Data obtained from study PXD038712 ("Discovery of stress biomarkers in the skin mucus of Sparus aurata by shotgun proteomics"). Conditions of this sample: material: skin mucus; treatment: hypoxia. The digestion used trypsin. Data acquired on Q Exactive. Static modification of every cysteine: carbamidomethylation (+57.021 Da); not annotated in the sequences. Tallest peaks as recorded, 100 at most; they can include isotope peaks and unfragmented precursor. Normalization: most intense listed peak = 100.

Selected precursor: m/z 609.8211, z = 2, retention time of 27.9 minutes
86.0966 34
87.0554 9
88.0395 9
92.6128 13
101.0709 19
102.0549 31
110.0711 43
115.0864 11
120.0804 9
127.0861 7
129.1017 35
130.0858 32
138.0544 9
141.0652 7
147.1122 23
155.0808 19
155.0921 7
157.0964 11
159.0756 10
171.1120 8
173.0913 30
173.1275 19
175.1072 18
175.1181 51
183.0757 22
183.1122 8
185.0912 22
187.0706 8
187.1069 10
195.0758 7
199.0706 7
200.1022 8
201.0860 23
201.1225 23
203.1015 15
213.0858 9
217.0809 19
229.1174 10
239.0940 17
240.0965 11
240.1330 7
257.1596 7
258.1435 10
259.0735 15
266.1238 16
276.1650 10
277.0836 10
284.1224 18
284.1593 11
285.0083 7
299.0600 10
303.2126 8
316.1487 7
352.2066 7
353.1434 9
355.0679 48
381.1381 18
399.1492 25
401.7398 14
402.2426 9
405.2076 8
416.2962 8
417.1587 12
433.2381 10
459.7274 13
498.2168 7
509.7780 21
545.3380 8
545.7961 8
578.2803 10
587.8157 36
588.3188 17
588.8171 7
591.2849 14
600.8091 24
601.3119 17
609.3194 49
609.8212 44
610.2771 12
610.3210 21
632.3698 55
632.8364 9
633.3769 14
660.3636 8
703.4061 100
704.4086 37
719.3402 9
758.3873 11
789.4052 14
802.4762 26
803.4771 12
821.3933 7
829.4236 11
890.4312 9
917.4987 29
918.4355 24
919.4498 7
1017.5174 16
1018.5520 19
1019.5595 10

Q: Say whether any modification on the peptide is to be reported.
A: None to report.

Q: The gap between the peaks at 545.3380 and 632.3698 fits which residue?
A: The gap is 87.0318, which matches serine (S), residue mass 87.0320.

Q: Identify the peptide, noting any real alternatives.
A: EATDVASEIKR - firm

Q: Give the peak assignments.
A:
175.1181 y1+
303.2126 y2+
416.2962 y3+
545.3380 y4+
632.3698 y5+
703.4061 y6+
352.2066 y6++
802.4762 y7+
401.7398 y7++
917.4987 y8+
1018.5520 y9+
509.7780 y9++
201.0860 b2+
417.1587 b4+
183.0757 b2-H2O+
284.1224 b3-H2O+
399.1492 b4-H2O+
498.2168 b5-H2O+
102.0549 a1+
173.0913 a2+
600.8091 parent-H2O++
609.8212 parent++
240.1330 internal VAS-H2O
258.1435 internal VAS
316.1487 internal TDV
86.0966 imm L/I
88.0395 imm D
402.2426 y7++ isotope
601.3119 parent-H2O++ isotope
610.3210 parent++ isotope
633.3769 y5+ isotope
704.4086 y6+ isotope
803.4771 y7+ isotope
1019.5595 y9+ isotope